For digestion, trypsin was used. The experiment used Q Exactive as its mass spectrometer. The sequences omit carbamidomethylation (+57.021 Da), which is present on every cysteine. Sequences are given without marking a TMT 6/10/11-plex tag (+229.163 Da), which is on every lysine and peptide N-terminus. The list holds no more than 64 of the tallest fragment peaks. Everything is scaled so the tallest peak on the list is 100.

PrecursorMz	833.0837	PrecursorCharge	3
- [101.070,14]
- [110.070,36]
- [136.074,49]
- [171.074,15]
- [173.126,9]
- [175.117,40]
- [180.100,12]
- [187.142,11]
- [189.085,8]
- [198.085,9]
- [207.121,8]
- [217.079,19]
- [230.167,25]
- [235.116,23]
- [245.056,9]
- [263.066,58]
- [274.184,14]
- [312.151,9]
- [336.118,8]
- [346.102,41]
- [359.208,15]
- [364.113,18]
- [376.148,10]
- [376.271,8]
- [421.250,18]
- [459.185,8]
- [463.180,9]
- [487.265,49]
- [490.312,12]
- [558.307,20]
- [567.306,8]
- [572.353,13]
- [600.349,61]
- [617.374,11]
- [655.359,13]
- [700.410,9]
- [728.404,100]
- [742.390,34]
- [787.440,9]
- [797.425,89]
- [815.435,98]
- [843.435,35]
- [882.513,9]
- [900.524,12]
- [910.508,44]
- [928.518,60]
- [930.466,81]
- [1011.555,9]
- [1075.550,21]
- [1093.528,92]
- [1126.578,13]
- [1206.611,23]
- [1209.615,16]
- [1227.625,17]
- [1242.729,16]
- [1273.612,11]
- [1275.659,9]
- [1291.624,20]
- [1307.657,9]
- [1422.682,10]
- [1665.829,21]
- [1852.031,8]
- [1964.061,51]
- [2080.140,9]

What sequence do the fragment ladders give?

In neutral form, the 3+ precursor at m/z 833.0837 has a mass of 2496.229 Da.

The y ladder begins at 19.018 (water plus a proton) and is read from the C-terminus:
y1 175.117: +156.099 = R
y2 274.184: +99.067 = V
y3 421.250: +147.066 = F
y4 558.307: +137.057 = H
y5 655.359: +97.052 = P
y6 742.390: +87.031 = S
y7 843.435: +101.045 = T
y8 930.466: +87.031 = S
y9 1093.528: +163.062 = Y
y10 1206.611: +113.083 = L/I
y11 1307.657: +101.046 = T
y12 1422.682: +115.025 = D
How far from the last y ion to MH+? 1074.55 = an unassigned stretch

b series, reading in from the N-terminus, initial value a proton (1.007):
b1 359.208: +358.201 = E with the terminal +229.16
b2 487.265: +128.057 = Q
b3 600.349: +113.084 = L/I
b4 728.404: +128.055 = Q
b5 815.435: +87.031 = S
b6 928.518: +113.083 = L/I
b7 1075.550: +147.032 = M(+15.99)
b9 1291.624: +216.074 = possibly D + T, or E + S (order not shown)

For the matched peptide, EQLQSLM[Oxidation]DTLYSTSPHFVR, the calculated mass is 2496.252 Da. Note that the steps do not separate L from I.

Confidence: high, 99%
Assigned peaks: 175.117 is y1, 274.184 is y2, 421.250 is y3, 558.307 is y4, 655.359 is y5, 742.390 is y6, 843.435 is y7, 930.466 is y8, 1093.528 is y9, 1206.611 is y10, 1307.657 is y11, 1422.682 is y12, 359.208 is b1, 487.265 is b2, 600.349 is b3, 728.404 is b4, 815.435 is b5, 928.518 is b6, 1075.550 is b7, 1291.624 is b9, 797.425 is b5-H2O, 910.508 is b6-H2O, 1011.555 is b7-CH4SO, 1126.578 is b8-CH4SO, 1227.625 is b9-CH4SO, 1273.612 is b9-H2O, 572.353 is a3, 700.410 is a4, 787.440 is a5, 900.524 is a6, 171.074 is int(ST-H2O), 189.085 is int(ST), 207.121 is int(PH-CO), 217.079 is int(DT), 235.116 is int(PH), 263.066 is int(M[Oxidation]D), 346.102 is int(M[Oxidation]DT-H2O), 364.113 is int(M[Oxidation]DT), 376.148 is int(LM[Oxidation]D), 463.180 is int(SLM[Oxidation]D), 101.070 is Imm-Q, 110.070 is Imm-H, 136.074 is Imm-Y, 230.167 is whole tag